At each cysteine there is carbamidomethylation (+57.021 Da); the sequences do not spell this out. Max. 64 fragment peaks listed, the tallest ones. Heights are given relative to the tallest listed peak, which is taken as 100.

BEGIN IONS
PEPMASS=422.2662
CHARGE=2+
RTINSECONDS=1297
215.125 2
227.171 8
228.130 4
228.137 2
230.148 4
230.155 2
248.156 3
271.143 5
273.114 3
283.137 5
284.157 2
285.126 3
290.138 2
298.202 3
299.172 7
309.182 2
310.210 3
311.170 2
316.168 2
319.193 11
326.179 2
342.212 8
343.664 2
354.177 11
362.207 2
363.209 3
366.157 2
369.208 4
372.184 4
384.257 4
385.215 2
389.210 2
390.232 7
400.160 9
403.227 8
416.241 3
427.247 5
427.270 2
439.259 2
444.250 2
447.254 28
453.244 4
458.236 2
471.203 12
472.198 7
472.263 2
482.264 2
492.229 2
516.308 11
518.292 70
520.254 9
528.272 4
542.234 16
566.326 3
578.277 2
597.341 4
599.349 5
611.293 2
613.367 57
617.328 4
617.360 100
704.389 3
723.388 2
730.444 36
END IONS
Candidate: ILVAGAATK
Reliability: very high
Modified residues: none; Elemental formula: C38H70N10O11; Theoretical neutral mass: 842.5226 Da; Precursor error: -5.6 ppm; Backbone bonds with an ion: 7 of 8; Taxon: Caulobacter vibrioides; Measured neutral mass: 842.518 Da
Peak assignments: y2 +TK 248.16, y3 +A 319.19, y4 +A 390.23, y5 +G 447.25, y6 +A 518.29, y7 +V 617.36, y7++ 309.18, y8 +L 730.44, b2 +IL 227.17, y2-H2O 230.15, y5-H2O++ 215.13, y7-H2O 599.35

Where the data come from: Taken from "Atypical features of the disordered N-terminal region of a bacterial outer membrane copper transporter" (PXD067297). Species sampled: Caulobacter vibrioides NA1000. Conditions of this sample: strain: NA1000; medium: PYE. Peptides were generated by digestion with trypsin. The experiment used timsTOF Pro as its mass spectrometer.